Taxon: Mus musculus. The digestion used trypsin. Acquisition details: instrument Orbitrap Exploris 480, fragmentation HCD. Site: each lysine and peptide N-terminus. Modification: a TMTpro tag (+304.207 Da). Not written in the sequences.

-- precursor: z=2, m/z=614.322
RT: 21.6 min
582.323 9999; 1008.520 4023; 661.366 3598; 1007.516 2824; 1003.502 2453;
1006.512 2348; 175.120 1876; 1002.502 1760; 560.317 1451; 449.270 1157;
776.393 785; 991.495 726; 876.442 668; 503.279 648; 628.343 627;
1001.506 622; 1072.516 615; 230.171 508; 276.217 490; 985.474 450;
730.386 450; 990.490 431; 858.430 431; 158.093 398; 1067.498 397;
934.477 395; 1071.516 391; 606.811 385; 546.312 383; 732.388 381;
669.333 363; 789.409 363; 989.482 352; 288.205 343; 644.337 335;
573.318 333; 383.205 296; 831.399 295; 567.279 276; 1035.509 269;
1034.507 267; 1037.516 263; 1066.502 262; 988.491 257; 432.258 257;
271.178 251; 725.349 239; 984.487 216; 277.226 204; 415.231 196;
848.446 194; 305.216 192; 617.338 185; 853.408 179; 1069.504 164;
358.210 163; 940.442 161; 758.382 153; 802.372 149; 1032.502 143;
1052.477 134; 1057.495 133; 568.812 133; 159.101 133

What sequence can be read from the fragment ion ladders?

A neutral mass of 1226.629 Da follows from the precursor at m/z 614.322 with charge 2+.

y series from the C-terminal end, starting value H2O + H+ (19.018):
y1 175.120: +156.102 = R
y2 288.205: +113.085 = L/I
y4 432.258: +144.053 = perhaps G + S (order unknown)
y? 560.317: +128.059 = perhaps Q, or A + G (order unknown)
y? 661.366: +101.049 = T
y? 776.393: +115.027 = D
Difference between MH+ and the last y ion: 451.24 = M(+15.99) with the terminal +304.21

b series | from N-terminus | start H+ (1.007):
b2 567.279: +566.272 = perhaps D + M(+15.99), or M + M, after taking off the terminal +304.21 (order unknown)
b4 725.349: +158.070 = perhaps A + S, or G + T (order unknown)
b? 853.408: +128.059 = perhaps Q, or A + G (order unknown)
b? 940.442: +87.034 = S
(MH+ - H2O) less the final b ion: 269.18 = perhaps L/I + R (order unknown)

Across the two ladders, b 725.349 to the complement of y 560.317: 57.02 = G
Across the two ladders, b 725.349 to the complement of y 432.258: 71.04 = A
Across the two ladders, b 853.408 to the complement of y 432.258: 57.02 = G

Record: peptide M[Oxidation]DTGAGSIR, matched; mass 1226.625 Da, calculated. Caveat: nothing in these steps tells L from I.

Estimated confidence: 99%
Annotation:
| m/z | ion |
|---|---|
| 175.12 | y1 |
| 288.21 | y2 |
| 432.26 | y4 |
| 560.32 | y6 |
| 661.37 | y7 |
| 776.39 | y8 |
| 567.28 | b2 |
| 725.35 | b4 |
| 853.41 | b6 |
| 940.44 | b7 |
| 158.09 | y1-NH3 |
| 271.18 | y2-NH3 |
| 358.21 | y3-NH3 |
| 415.23 | y4-NH3 |
| 644.34 | y7-NH3 |
| 758.38 | y8-H2O |
| 503.28 | b2-CH4SO |
| 732.39 | b5-CH4SO |
| 789.41 | b6-CH4SO |
| 876.44 | b7-CH4SO |
| 1035.51 | b8-H2O |
| 582.32 | precursor-CH4SO^2+ |
| 305.22 | tag ion |